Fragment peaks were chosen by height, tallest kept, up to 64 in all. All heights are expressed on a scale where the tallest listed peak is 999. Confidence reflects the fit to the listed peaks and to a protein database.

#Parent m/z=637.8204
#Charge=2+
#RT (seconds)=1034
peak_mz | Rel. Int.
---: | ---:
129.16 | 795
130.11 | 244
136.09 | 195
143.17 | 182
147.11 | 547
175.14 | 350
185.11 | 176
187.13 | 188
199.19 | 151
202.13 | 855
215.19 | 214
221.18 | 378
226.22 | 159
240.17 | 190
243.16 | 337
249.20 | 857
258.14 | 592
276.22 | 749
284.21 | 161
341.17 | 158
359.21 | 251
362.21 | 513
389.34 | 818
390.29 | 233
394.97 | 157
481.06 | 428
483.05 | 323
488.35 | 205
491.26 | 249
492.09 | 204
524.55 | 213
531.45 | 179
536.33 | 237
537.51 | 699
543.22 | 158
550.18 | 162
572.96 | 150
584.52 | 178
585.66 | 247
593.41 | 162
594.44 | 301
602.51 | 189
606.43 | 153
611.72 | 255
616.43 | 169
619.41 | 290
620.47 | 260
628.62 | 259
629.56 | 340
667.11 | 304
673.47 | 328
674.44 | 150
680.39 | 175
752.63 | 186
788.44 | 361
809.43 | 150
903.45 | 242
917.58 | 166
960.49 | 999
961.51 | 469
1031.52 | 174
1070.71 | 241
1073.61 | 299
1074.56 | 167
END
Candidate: SNLGDDGKELAR
Conf.: 99%
Other possibilities: none found
Modified residues: none; Elemental formula: C51H87N17O21; Calculated monoisotopic mass: 1273.6262 Da; Precursor error: +0.0 ppm; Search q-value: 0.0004; Protein match: Metalloendopeptidase (A0A913XBV8); Position in protein: 77-88; Taxon: Exaiptasia diaphana
Annotated peaks:
- y1, 175.14
- b2-NH3, 185.11
- b2, 202.13
- y3-H2O, 341.17
- y3, 359.21
- y7^2, 394.97
- y9^2, 481.06
- y4, 488.35
- y10^2, 537.51
- y11^2, 594.44
- y5, 616.43
- y6, 673.47
- y6 13C, 674.44
- y7, 788.44
- y8, 903.45
- y9, 960.49
- y9 13C, 961.51
- y10, 1073.61
- y10 13C, 1074.56

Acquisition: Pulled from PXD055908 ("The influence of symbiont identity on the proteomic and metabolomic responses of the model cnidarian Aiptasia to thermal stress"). Sample origin: Exaiptasia diaphana. The sample: material: host tissue fraction (symbionts removed). The proteins underwent trypsin digestion. The instrument in this experiment was Orbitrap Fusion Lumos; ions were fragmented by HCD. Fragment tolerance: 0.5 m/z.